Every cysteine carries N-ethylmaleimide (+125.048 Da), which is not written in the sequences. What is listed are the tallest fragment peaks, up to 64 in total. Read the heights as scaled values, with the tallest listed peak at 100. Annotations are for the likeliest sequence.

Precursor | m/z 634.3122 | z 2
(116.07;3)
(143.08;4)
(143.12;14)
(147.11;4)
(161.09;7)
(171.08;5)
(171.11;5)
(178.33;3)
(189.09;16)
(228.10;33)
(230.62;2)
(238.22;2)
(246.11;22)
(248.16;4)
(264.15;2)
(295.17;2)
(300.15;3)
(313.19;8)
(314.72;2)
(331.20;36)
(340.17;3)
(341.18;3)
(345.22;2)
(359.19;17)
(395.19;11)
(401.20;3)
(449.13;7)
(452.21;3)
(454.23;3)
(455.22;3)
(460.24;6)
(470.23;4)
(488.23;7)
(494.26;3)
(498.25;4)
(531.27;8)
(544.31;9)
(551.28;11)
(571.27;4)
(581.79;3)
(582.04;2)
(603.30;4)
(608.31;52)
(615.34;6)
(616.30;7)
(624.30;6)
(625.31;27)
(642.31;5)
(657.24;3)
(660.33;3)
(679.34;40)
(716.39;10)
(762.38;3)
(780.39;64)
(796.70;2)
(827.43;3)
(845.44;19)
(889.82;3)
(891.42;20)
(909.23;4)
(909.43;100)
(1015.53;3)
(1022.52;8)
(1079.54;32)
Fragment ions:
147.11  y1
248.16  y2
395.19  y3
494.26  y4
551.28  y5
608.31  y6
679.34  y7
340.17  y7++
780.39  y8
909.43  y9
455.22  y9++
1022.52  y10
1079.54  y11
189.09  b2
246.11  b3
359.19  b4
488.23  b5
660.33  b7
544.31  y6-CH4SO
615.34  y7-CH4SO
716.39  y8-CH4SO
762.38  y8-H2O
845.44  y9-CH4SO
891.42  y9-H2O
531.27  y11-H2O++
581.79  y12-H2O++
171.08  b2-H2O
228.10  b3-H2O
341.18  b4-H2O
470.23  b5-H2O
571.27  b6-H2O
642.31  b7-H2O
161.09  a2
331.20  a4
460.24  a5
625.31  precursor-H2O++
143.12  GI-CO internal
171.11  GI internal
300.15  GIE internal
401.20  TGIE internal
Sequences that fit:
1. STGIETAGGVM(ox)TK, very strong, 99%
Mods: oxidation on M11; Elemental formula: C51H90N14O21S; Monoisotopic mass: 1266.6126 Da; Precursor error: -2.1 ppm; Explained intensity: 88%; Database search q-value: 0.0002

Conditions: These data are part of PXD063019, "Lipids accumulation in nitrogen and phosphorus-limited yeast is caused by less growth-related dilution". The study's record names Yarrowia lipolytica and Rhodotorula toruloides. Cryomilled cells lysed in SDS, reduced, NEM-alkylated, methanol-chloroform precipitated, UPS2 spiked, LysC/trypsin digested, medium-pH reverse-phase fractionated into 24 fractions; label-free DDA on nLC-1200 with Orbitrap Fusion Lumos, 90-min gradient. The sample: strain: IFO0880; material: cells; method: label-free data-dependent acquisition, Orbitrap Fusion Lumos. Enzyme used for proteolysis: trypsin. How were the ions fragmented? By HCD.